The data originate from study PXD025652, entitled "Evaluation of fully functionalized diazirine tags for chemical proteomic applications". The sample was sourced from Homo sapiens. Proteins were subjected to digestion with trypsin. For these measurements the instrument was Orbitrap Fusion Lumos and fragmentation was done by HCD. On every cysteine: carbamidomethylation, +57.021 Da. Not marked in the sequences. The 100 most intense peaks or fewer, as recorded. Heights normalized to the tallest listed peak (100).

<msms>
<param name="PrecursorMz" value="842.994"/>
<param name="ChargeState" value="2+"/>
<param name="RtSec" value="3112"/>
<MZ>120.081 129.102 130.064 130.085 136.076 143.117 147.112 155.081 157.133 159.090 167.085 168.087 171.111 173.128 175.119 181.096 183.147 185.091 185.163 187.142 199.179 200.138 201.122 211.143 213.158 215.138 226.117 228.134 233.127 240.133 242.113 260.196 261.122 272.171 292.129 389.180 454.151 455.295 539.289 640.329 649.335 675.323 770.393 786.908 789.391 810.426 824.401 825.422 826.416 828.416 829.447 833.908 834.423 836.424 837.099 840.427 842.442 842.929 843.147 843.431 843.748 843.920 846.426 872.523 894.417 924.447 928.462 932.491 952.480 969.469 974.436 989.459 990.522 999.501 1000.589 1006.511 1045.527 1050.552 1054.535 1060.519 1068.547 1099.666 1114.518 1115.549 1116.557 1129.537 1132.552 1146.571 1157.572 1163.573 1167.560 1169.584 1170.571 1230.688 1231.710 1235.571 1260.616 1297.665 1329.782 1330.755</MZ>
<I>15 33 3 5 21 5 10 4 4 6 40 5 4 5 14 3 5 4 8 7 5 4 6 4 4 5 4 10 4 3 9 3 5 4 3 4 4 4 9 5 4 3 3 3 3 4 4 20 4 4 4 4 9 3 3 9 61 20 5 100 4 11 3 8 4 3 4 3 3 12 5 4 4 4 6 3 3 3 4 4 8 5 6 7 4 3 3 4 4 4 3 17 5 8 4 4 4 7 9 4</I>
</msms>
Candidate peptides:
1. VQKVMVQPINLIFR (90%)
Mods: none; Molecular formula: C78H133N21O18S; Share of listed intensity explained: 11%; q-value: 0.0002; Observed mass: 1683.973 Da
Peak identities: {"120.081": "Imm-F", "175.119": "y1", "228.134": "b2", "1329.782": "y11", "872.523": "y7", "1230.688": "y10", "1000.589": "y8", "1099.666": "y9", "200.138": "a2", "455.295": "b4"}